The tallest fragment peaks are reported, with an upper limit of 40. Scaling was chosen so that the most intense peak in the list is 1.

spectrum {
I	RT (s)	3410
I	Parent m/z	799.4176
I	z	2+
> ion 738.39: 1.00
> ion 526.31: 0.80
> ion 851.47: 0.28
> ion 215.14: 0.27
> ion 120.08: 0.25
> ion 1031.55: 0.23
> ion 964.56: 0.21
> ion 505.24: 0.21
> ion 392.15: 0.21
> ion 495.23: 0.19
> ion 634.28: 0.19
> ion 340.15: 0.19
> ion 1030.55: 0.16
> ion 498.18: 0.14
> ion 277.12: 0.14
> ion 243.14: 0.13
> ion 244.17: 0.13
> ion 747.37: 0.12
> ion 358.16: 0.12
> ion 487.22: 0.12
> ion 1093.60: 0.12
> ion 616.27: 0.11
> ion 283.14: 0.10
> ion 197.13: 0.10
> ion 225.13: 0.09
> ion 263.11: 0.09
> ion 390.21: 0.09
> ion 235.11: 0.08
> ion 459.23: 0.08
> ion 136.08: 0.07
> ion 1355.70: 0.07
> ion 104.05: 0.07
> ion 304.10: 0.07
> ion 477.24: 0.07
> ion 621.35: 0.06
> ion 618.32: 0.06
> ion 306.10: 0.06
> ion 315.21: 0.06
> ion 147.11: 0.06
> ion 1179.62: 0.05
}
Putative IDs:
#1 EIDFELIPDPNAPK | 99%
Modified residues: none | Chemical formula: C73H112N16O24 | Calculated mass: 1596.8035 Da | Precursor error: +10.7 ppm | Matched intensity: 83% | Bond coverage: 10 of 13 | Source protein: Ribonuclease R (rnr, A0AAW9JXW4) | Stretches of unproven order: E1-I2, P8-D9, P10-N11
Peak assignments: 738.39 -> y7 | 526.31 -> y5 | 851.47 -> y8 | 215.14 -> a2 | 120.08 -> immonium F | 964.56 -> y9 | 505.24 -> b4 | 392.15 -> int(DFE) | 495.23 -> int(PDPNA) | 634.28 -> b5 | 340.15 -> b3-H2O | 277.12 -> int(FE) | 243.14 -> b2 | 244.17 -> y2 | 747.37 -> b6 | 358.16 -> b3 | 487.22 -> b4-H2O | 1093.60 -> y10 | 616.27 -> b5-H2O | 283.14 -> int(PNA) | 225.13 -> b2-H2O | 263.11 -> int(DF) | 390.21 -> int(FEL) | 235.11 -> int(DF-CO) | 1355.70 -> y12 | 477.24 -> a4 | 315.21 -> y3 | 147.11 -> y1

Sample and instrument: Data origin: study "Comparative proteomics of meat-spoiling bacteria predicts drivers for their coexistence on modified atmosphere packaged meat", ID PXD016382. Experimental condition: material: bacterial cells; medium: meat simulation medium; time: exponential growth phase. Digestion: trypsin. The spectra come from Q Exactive HF-X, and fragmentation was by HCD.